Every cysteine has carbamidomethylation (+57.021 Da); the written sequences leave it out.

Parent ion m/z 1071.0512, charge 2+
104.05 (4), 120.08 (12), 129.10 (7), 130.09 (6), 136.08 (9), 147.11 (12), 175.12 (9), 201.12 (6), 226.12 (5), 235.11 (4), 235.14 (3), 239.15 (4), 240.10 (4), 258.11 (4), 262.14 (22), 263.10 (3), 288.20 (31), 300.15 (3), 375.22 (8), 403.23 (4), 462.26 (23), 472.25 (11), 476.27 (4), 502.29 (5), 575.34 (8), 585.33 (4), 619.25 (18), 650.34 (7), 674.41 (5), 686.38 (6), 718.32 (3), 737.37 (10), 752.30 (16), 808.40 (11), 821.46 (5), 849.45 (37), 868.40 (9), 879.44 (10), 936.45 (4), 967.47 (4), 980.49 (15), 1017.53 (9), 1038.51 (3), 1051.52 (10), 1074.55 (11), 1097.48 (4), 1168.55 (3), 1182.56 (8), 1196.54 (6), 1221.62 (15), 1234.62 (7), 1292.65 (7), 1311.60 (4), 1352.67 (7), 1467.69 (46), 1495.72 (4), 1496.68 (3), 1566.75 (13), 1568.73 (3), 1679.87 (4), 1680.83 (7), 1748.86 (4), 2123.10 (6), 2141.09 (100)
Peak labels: 104.05: imm M; 120.08: imm F; 129.10: y1-H2O; 130.09: y1-NH3; 136.08: imm Y; 147.11: y1; 201.12: internal-IS; 226.12: internal-PAG; 239.15: b2-NH3; 262.14: y2; 375.22: y3; 462.26: y4; 472.25: b4; 575.34: y5; 585.33: b5; 619.25: internal-PAGFMD; 674.41: y6; 686.38: b6; 849.45: b7; 1017.53: b9; 1074.55: b10; 1221.62: b11; 1292.65: y12; 1352.67: b12; 1467.69: b13; 1566.75: b14; 1748.86: b16-H2O; 2141.09: precursor
Best hit: VRTDITYPAGFMDVISIDK [confident]
Chemical formula: C96H153N23O30S
Theoretical neutral mass: 2140.0874 Da
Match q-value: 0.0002
Organism: Homo sapiens
Measured neutral mass: 2140.088 Da

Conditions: The sample was taken from Homo sapiens. Experimental condition: strain: peripheral blood mononuclear cells; material: whole cell lysate; extract: affinity pull-down on immobilised UNC0965 (biotinylated UNC0638). Digestion of the proteins employed trypsin. What were the spectra measured on? Q Exactive. Charge deconvolution was applied to those fragments whose charge was readable.